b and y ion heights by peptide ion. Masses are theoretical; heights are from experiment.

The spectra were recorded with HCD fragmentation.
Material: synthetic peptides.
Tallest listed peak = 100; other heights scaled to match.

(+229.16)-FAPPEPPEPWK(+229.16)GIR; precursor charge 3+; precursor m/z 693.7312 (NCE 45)
mz 175.119 rel_int 16 assignment y1
mz 288.203 rel_int 1 assignment y2
mz 345.224 rel_int 5 assignment y3
mz 377.239 rel_int 63 assignment b1
mz 448.276 rel_int 100 assignment b2
mz 493.311 rel_int 19 assignment y6 2+
mz 545.328 rel_int 9 assignment b3
mz 557.832 rel_int 2 assignment y7 2+
mz 606.359 rel_int 14 assignment y8 2+
mz 654.885 rel_int 20 assignment y9 2+
mz 702.482 rel_int 3 assignment y4
mz 767.933 rel_int 1 assignment y11 2+
mz 771.424 rel_int 17 assignment b5
mz 816.459 rel_int 2 assignment y12 2+
mz 868.477 rel_int 1 assignment b6
mz 888.562 rel_int 2 assignment y5
mz 965.529 rel_int 1 assignment b7
mz 985.614 rel_int 30 assignment y6
mz 1094.572 rel_int 1 assignment b8
mz 1114.657 rel_int 3 assignment y7
mz 1211.710 rel_int 15 assignment y8
mz 1308.763 rel_int 18 assignment y9
mz 1437.805 rel_int 1 assignment y10
mz 1534.858 rel_int 4 assignment y11

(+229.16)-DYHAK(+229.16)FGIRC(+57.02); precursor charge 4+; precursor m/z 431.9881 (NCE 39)
mz 179.048 rel_int 6 assignment y1
mz 323.163 rel_int 26 assignment b3 2+
mz 335.150 rel_int 3 assignment y2
mz 345.197 rel_int 100 assignment b1
mz 358.543 rel_int 5 assignment b5 3+
mz 358.682 rel_int 4 assignment b4 2+
mz 406.564 rel_int 5 assignment y8 3+
mz 407.566 rel_int 2 assignment b6 3+
mz 426.573 rel_int 3 assignment b7 3+
mz 448.234 rel_int 2 assignment y3
mz 505.294 rel_int 22 assignment y6 2+
mz 508.260 rel_int 70 assignment b2
mz 537.311 rel_int 1 assignment b5 2+
mz 540.813 rel_int 49 assignment y7 2+
mz 609.342 rel_int 3 assignment y8 2+
mz 639.356 rel_int 1 assignment b7 2+
mz 645.319 rel_int 6 assignment b3
mz 652.324 rel_int 16 assignment y5

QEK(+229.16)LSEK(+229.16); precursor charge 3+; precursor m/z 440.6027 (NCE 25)
mz 258.108 rel_int 9 assignment b2
mz 296.679 rel_int 11 assignment y3 2+
mz 308.187 rel_int 32 assignment b3 2+
mz 364.729 rel_int 10 assignment b4 2+
mz 376.276 rel_int 68 assignment y1
mz 408.245 rel_int 8 assignment b5 2+
mz 472.766 rel_int 6 assignment b6 2+
mz 505.318 rel_int 76 assignment y2
mz 531.850 rel_int 49 assignment y5 2+
mz 592.350 rel_int 100 assignment y3
mz 596.371 rel_int 12 assignment y6 2+
mz 615.366 rel_int 9 assignment b3
mz 705.434 rel_int 17 assignment y4

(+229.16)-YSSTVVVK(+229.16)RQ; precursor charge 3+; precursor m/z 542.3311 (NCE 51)
mz 147.076 rel_int 11 assignment y1
mz 303.178 rel_int 16 assignment y2
mz 393.234 rel_int 52 assignment b1
mz 480.266 rel_int 52 assignment b2
mz 567.298 rel_int 79 assignment b3
mz 660.435 rel_int 4 assignment y3
mz 668.345 rel_int 100 assignment b4
mz 759.504 rel_int 6 assignment y4
mz 767.414 rel_int 43 assignment b5
mz 858.572 rel_int 8 assignment y5
mz 866.482 rel_int 18 assignment b6
mz 957.641 rel_int 3 assignment y6
mz 965.551 rel_int 4 assignment b7
mz 1145.720 rel_int 3 assignment y8
mz 1232.752 rel_int 5 assignment y9

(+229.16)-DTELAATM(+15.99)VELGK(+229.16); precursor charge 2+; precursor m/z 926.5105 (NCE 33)
mz 345.197 rel_int 42 assignment b1
mz 376.276 rel_int 35 assignment y1
mz 433.297 rel_int 69 assignment y2
mz 446.245 rel_int 22 assignment b2
mz 546.381 rel_int 60 assignment y3
mz 575.287 rel_int 100 assignment b3
mz 675.424 rel_int 42 assignment y4
mz 688.371 rel_int 80 assignment b4
mz 759.409 rel_int 94 assignment b5
mz 774.492 rel_int 29 assignment y5
mz 830.446 rel_int 67 assignment b6
mz 921.528 rel_int 3 assignment y6
mz 931.493 rel_int 40 assignment b7
mz 1022.575 rel_int 13 assignment y7
mz 1078.529 rel_int 6 assignment b8
mz 1093.612 rel_int 11 assignment y8
mz 1164.650 rel_int 14 assignment y9
mz 1177.597 rel_int 7 assignment b9
mz 1277.734 rel_int 5 assignment y10
mz 1306.640 rel_int 10 assignment b10
mz 1419.724 rel_int 2 assignment b11
mz 1476.745 rel_int 3 assignment b12
mz 1507.824 rel_int 2 assignment y12

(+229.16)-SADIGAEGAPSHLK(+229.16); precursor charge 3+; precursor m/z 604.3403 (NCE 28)
mz 313.713 rel_int 20 assignment y3 2+
mz 357.229 rel_int 4 assignment y4 2+
mz 376.276 rel_int 20 assignment y1
mz 388.239 rel_int 1 assignment b2
mz 405.755 rel_int 100 assignment y5 2+
mz 441.274 rel_int 8 assignment y6 2+
mz 469.785 rel_int 19 assignment y7 2+
mz 489.360 rel_int 21 assignment y2
mz 503.266 rel_int 10 assignment b3
mz 534.306 rel_int 3 assignment y8 2+
mz 569.825 rel_int 1 assignment y9 2+
mz 598.335 rel_int 26 assignment y10 2+
mz 616.350 rel_int 6 assignment b4
mz 626.419 rel_int 9 assignment y3
mz 654.877 rel_int 7 assignment y11 2+
mz 661.831 rel_int 10 assignment b12 2+
mz 673.372 rel_int 9 assignment b5
mz 713.451 rel_int 6 assignment y4
mz 718.373 rel_int 6 assignment b13 2+
mz 744.409 rel_int 9 assignment b6
mz 810.503 rel_int 27 assignment y5
mz 873.452 rel_int 7 assignment b7
mz 930.473 rel_int 8 assignment b8
mz 938.562 rel_int 2 assignment y7
mz 1001.510 rel_int 24 assignment b9
mz 1185.595 rel_int 2 assignment b11

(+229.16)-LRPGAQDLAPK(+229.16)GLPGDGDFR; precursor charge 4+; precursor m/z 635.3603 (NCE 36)
mz 175.119 rel_int 8 assignment y1
mz 250.181 rel_int 2 assignment b2 2+
mz 322.187 rel_int 100 assignment y2
mz 343.254 rel_int 1 assignment b1
mz 382.172 rel_int 2 assignment y7 2+
mz 426.766 rel_int 2 assignment b6 2+
mz 484.280 rel_int 34 assignment b7 2+
mz 494.236 rel_int 11 assignment y4
mz 499.355 rel_int 1 assignment b2
mz 536.000 rel_int 3 assignment b11 3+
mz 540.822 rel_int 9 assignment b8 2+
mz 555.007 rel_int 6 assignment b12 3+
mz 576.340 rel_int 15 assignment b9 2+
mz 592.701 rel_int 20 assignment b13 3+
mz 624.867 rel_int 2 assignment b10 2+
mz 644.059 rel_int 2 assignment b15 3+
mz 666.284 rel_int 2 assignment y6
mz 682.402 rel_int 20 assignment b16 3+
mz 694.380 rel_int 12 assignment y11 2+
mz 701.409 rel_int 1 assignment b17 3+
mz 729.899 rel_int 4 assignment y12 2+
mz 739.751 rel_int 60 assignment b18 3+
mz 763.337 rel_int 15 assignment y7
mz 786.441 rel_int 6 assignment y13 2+
mz 788.774 rel_int 2 assignment b19 3+
mz 803.496 rel_int 2 assignment b11 2+
mz 832.006 rel_int 3 assignment b12 2+
mz 843.954 rel_int 2 assignment y14 2+
mz 888.548 rel_int 7 assignment b13 2+
mz 933.442 rel_int 4 assignment y9
mz 967.552 rel_int 5 assignment b7
mz 1080.636 rel_int 2 assignment b8
mz 1151.673 rel_int 6 assignment b9

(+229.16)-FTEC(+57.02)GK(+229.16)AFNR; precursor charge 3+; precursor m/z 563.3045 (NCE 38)
mz 175.119 rel_int 100 assignment y1
mz 289.162 rel_int 11 assignment y2
mz 377.239 rel_int 46 assignment b1
mz 436.230 rel_int 11 assignment y3
mz 461.277 rel_int 14 assignment y6 2+
mz 478.286 rel_int 23 assignment b2
mz 507.267 rel_int 15 assignment y4
mz 541.292 rel_int 40 assignment y7 2+
mz 591.323 rel_int 69 assignment b6 2+
mz 605.814 rel_int 9 assignment y8 2+
mz 607.329 rel_int 39 assignment b3
mz 626.842 rel_int 54 assignment b7 2+
mz 656.337 rel_int 40 assignment y9 2+
mz 700.376 rel_int 15 assignment b8 2+
mz 757.397 rel_int 61 assignment b9 2+
mz 1081.577 rel_int 4 assignment y7

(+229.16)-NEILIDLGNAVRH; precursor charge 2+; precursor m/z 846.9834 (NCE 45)
mz 156.077 rel_int 51 assignment y1
mz 312.178 rel_int 6 assignment y2
mz 344.213 rel_int 50 assignment b1
mz 411.246 rel_int 2 assignment y3
mz 473.256 rel_int 100 assignment b2
mz 482.283 rel_int 2 assignment y4
mz 586.340 rel_int 54 assignment b3
mz 653.348 rel_int 2 assignment y6
mz 699.424 rel_int 44 assignment b4
mz 766.432 rel_int 31 assignment y7
mz 812.508 rel_int 11 assignment b5
mz 881.459 rel_int 3 assignment y8
mz 927.535 rel_int 33 assignment b6
mz 994.543 rel_int 3 assignment y9
mz 1040.619 rel_int 2 assignment b7
mz 1097.640 rel_int 3 assignment b8
mz 1107.627 rel_int 2 assignment y10
mz 1211.683 rel_int 3 assignment b9

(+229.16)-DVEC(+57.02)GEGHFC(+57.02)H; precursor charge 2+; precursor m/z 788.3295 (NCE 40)
mz 156.077 rel_int 100 assignment y1
mz 316.107 rel_int 32 assignment y2
mz 345.197 rel_int 44 assignment b1
mz 444.266 rel_int 14 assignment b2
mz 463.176 rel_int 8 assignment y3
mz 557.245 rel_int 22 assignment b8 2+
mz 573.308 rel_int 28 assignment b3
mz 733.339 rel_int 14 assignment b4
mz 790.360 rel_int 17 assignment b5
mz 919.403 rel_int 41 assignment b6
mz 976.424 rel_int 76 assignment b7
mz 1113.483 rel_int 7 assignment b8

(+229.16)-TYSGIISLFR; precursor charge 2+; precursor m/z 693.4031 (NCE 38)
mz 175.119 rel_int 100 assignment y1
mz 322.187 rel_int 11 assignment y2
mz 331.218 rel_int 53 assignment b1
mz 435.271 rel_int 6 assignment y3
mz 494.281 rel_int 20 assignment b2
mz 522.303 rel_int 11 assignment y4
mz 581.313 rel_int 13 assignment b3
mz 635.388 rel_int 9 assignment y5
mz 638.335 rel_int 45 assignment b4
mz 748.472 rel_int 2 assignment y6
mz 751.419 rel_int 69 assignment b5
mz 805.493 rel_int 12 assignment y7
mz 864.503 rel_int 23 assignment b6
mz 892.525 rel_int 19 assignment y8
mz 951.535 rel_int 31 assignment b7
mz 1055.588 rel_int 25 assignment y9
mz 1064.619 rel_int 7 assignment b8
mz 1211.687 rel_int 9 assignment b9